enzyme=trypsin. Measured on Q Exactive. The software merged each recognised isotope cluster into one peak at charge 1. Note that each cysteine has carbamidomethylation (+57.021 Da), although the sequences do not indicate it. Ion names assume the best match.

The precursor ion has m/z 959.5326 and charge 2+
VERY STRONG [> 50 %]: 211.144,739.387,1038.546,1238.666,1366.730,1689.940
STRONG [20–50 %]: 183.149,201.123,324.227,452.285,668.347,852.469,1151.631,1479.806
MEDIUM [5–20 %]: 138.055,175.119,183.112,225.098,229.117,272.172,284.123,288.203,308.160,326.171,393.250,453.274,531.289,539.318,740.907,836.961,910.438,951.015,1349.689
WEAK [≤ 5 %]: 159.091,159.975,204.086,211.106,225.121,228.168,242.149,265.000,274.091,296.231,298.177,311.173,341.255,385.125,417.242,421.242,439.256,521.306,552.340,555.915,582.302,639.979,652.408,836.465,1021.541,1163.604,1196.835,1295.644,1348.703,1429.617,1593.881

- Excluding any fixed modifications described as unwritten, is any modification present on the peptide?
  No, nothing to report.

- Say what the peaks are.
  y1+ +R 175.119, y2+ +I 288.203, y3+ +E 417.242, y4+ +N 531.289, y5+ +H 668.347, y6+ +A 739.387, y7+ +L 852.469, y8+ +W 1038.546, y9+ +L 1151.631, y10+ +S 1238.666, y11+ +Q 1366.730, y12+ +L 1479.806, y14+ +PL 1689.940, b2+ +EV 229.117, b3+ +P 326.171, b4+ +L 439.256, b5+ +L 552.340, y11-H2O+ 1348.703, y11-NH3+ 1349.689, y14-H2O++ 836.465, y14-NH3++ 836.961, b2-H2O+ 211.106, b3-H2O+ 308.160, b4-H2O+ 421.242, a2+ 201.123, a3+ 298.177, precursor-NH3++ 951.015, int PL-CO 183.149, int PL 211.144, int LQ 242.149, int PLL 324.227, int PLLQ 452.285, int PLLQS 539.318, immonium W 159.091

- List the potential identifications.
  {"EVPLLQSLWLAHNEIR": "99%"}

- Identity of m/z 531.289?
  m/z 531.289: y4+, the last 4 residues (NEIR), charge 1+.